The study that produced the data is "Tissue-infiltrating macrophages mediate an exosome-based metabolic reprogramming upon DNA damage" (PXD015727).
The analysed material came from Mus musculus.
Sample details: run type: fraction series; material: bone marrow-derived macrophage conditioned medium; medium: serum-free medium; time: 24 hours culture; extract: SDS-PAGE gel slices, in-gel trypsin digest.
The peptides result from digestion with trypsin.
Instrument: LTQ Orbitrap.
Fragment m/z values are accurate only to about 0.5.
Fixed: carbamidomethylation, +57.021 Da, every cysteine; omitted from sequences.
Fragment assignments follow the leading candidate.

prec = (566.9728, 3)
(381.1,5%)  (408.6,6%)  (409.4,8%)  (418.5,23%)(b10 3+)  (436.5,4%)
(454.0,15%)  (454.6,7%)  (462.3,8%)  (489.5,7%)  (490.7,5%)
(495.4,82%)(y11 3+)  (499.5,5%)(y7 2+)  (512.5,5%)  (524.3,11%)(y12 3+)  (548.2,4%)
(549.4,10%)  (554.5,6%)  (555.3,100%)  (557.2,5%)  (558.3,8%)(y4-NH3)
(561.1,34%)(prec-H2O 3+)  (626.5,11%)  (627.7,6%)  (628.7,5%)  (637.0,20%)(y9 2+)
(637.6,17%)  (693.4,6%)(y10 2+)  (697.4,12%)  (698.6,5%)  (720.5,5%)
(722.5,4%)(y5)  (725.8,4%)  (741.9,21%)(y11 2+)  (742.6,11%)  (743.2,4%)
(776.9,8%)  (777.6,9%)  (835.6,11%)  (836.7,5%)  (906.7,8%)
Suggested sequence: ESPIFKQFFKNWK (very strong, 99%)
Modified residues: none
Elemental formula: C84H119N19O19
Calculated mass: 1697.8930 Da
Error: +2.1 ppm
Explained intensity: 40%
Bond coverage: 7 of 12
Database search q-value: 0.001
Measured neutral mass: 1697.897 Da
Order not shown by the fragments: F5-K6, Q7-F8, F9-K10, N11-K13